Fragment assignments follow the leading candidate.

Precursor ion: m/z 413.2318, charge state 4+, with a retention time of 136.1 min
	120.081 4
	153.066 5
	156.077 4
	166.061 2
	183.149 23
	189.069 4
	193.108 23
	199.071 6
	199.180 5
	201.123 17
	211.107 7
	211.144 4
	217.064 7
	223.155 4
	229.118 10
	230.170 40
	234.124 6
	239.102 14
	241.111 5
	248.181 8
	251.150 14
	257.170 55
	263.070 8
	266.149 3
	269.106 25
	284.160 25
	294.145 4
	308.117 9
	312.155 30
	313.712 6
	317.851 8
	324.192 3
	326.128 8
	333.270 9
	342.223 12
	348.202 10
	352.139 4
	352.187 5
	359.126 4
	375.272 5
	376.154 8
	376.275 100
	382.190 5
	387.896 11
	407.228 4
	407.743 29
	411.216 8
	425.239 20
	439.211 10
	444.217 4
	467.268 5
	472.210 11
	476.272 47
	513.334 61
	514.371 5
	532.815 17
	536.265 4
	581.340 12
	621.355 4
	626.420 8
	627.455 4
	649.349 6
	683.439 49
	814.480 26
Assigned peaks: 376.275 is y1 | 513.334 is y2 | 257.170 is y2^2 | 626.420 is y3 | 313.712 is y3^2 | 683.439 is y4 | 342.223 is y4^2 | 814.480 is y5 | 407.743 is y5^2 | 476.272 is y6^2 | 317.851 is y6^3 | 532.815 is y7^2 | 581.340 is y8^2 | 387.896 is y8^3 | 263.070 is b2 | 376.154 is b3 | 199.071 is b2-CH4SO | 312.155 is b3-CH4SO | 425.239 is b4-CH4SO | 183.149 is int LP-CO | 189.069 is int MG | 201.123 is int DL-CO | 211.144 is int LP | 223.155 is int LH-CO | 229.118 is int DL | 241.111 is int HM-CO | 251.150 is int LH | 269.106 is int HM | 326.128 is int HMG | 348.202 is int PLH | 382.190 is int LHM | 439.211 is int LHMG | 536.265 is int PLHMG | 649.349 is int PLHMGL | 230.170 is tag ion
Sequence: M(+15.99)DLLPLHMGLHK(+229.16)
Probability: 0.99
Runners-up: none
Elemental formula: C71[13C]4H125N18[15N]O18S2; Monoisotopic mass: 1648.8996 Da; Precursor error: -0.9 ppm; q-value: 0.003; Species: Homo sapiens; Residues the ladder does not order: M1-D2

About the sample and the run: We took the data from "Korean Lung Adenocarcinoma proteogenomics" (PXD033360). Sampled organism(s): Homo sapiens. Sample conditions: material: lung tissue; clinical group: never-smoker lung adenocarcinoma without EGFR or ALK alteration; extract: tryptic peptides, high-pH reversed-phase fraction, global proteome; fraction: 24. Digestion protease: trypsin. The peptide ions were fragmented by HCD; the mass spectrometer was Q Exactive.